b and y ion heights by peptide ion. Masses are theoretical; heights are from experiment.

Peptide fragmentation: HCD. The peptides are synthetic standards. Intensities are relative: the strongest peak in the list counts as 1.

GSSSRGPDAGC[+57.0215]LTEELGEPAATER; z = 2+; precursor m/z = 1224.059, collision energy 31
175.12|0.20 y1
475.23|0.10 b5
644.34|0.50 y6
744.33|1.00 b8
943.48|0.10 y9
1703.79|0.40 y16
1803.78|0.10 b18

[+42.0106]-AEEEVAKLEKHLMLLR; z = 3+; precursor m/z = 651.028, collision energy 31
175.12|0.17 y1
243.10|0.39 b2
288.20|0.07 y2
372.14|0.37 b3
391.74|0.85 y6++
401.29|0.12 y3
455.79|0.26 y7++
501.18|0.41 b4
520.31|0.09 y8++
532.33|0.51 y4
576.85|0.26 y9++
600.25|0.17 b5
640.90|0.39 y10++
645.41|0.51 y5
653.84|0.09 b11++
671.29|0.07 b6
676.42|1.00 y11++
710.38|0.18 b12++
725.95|0.71 y12++
775.90|0.03 b13++
782.47|0.51 y6
790.47|0.84 y13++
832.44|0.03 b14++
854.99|0.76 y14++
888.98|0.02 b15++
912.47|0.06 b8
919.51|0.24 y15++
1039.61|0.14 y8
1041.51|0.12 b9
1152.69|0.14 y9
1169.60|0.09 b10

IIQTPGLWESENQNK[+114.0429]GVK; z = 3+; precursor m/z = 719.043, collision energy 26
147.11|0.04 y1
227.18|0.21 b2
303.20|0.06 y3
355.23|0.12 b3
451.25|0.01 y7++
456.28|0.06 b4
545.34|0.02 y4
559.28|0.03 y9++
623.80|0.01 y10++
659.38|0.05 y5
716.84|0.07 y11++
723.44|0.01 b7
773.39|0.02 y12++
787.44|0.04 y6
801.90|0.03 y13++
850.42|1.00 y14++
900.95|0.44 y15++
964.98|0.22 y16++
1021.52|0.03 y17++
1030.53|0.04 y8
1117.56|0.12 y9
1246.60|0.08 y10
1432.68|0.06 y11
1699.84|0.02 y14

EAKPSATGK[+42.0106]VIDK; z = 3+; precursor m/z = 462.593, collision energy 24
147.11|0.17 y1
201.09|0.01 b2
237.65|0.06 y4++
262.14|0.33 y2
322.70|0.11 y5++
329.18|0.06 b3
343.18|0.01 b7++
351.21|0.22 y6++
375.22|0.39 y3
401.74|0.50 y7++
437.26|0.02 y8++
456.74|0.04 b9++
474.29|0.68 y4
506.28|0.02 b10++
513.27|0.02 b5
529.30|0.05 y10++
584.30|0.16 b6
593.35|0.08 y11++
628.86|0.03 y12++
644.40|0.25 y5
685.35|0.02 b7
701.42|1.00 y6
802.47|0.23 y7
873.50|0.01 y8
912.48|0.02 b9
1011.55|0.01 b10

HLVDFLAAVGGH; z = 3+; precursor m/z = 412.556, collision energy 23
156.08|0.24 y1
185.10|0.03 y4++
213.10|0.10 y2
220.62|0.02 y5++
251.15|0.07 b2
256.13|0.06 y6++
270.12|0.44 y3
312.68|0.01 y7++
350.22|0.03 b3
363.20|0.08 b6++
369.19|0.45 y4
398.72|0.09 b7++
440.23|0.51 y5
465.25|0.20 b4
493.26|0.02 y10++
511.26|0.59 y6
612.31|1.00 b5
624.35|0.02 y7
725.40|0.39 b6
796.44|0.14 b7
867.47|0.07 b8

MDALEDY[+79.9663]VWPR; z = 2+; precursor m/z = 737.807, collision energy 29
175.12|0.15 y1
247.07|0.57 b2
272.17|0.70 y2
318.11|1.00 b3
458.25|0.32 y3
557.32|0.27 y4
800.35|0.14 y5
915.38|0.61 y6
1044.42|0.54 y7
1157.50|0.37 y8
1228.54|0.29 y9

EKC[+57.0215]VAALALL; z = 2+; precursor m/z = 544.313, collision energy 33
132.10|0.40 y1
245.19|0.74 y2
258.14|0.07 b2
294.64|0.01 b5++
316.22|0.04 y3
330.16|0.06 b6++
386.70|0.15 b7++
418.18|0.07 b3
422.22|0.05 b8++
429.31|0.02 y4
517.24|0.07 b4
588.28|0.09 b5
659.32|0.35 b6
772.40|0.56 b7
843.44|1.00 b8
956.52|0.12 b9

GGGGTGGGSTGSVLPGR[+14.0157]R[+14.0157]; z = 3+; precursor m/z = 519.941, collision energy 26
115.05|0.02 b2
172.07|0.02 b3
229.09|0.04 b4
330.14|0.05 b5
435.27|0.02 y8++
485.79|0.03 y9++
513.33|0.02 y4
529.31|0.05 y10++
557.82|0.13 y11++
586.33|0.34 y12++
614.84|1.00 y13++
665.37|0.26 y14++
693.88|0.08 y15++
722.39|0.05 y16++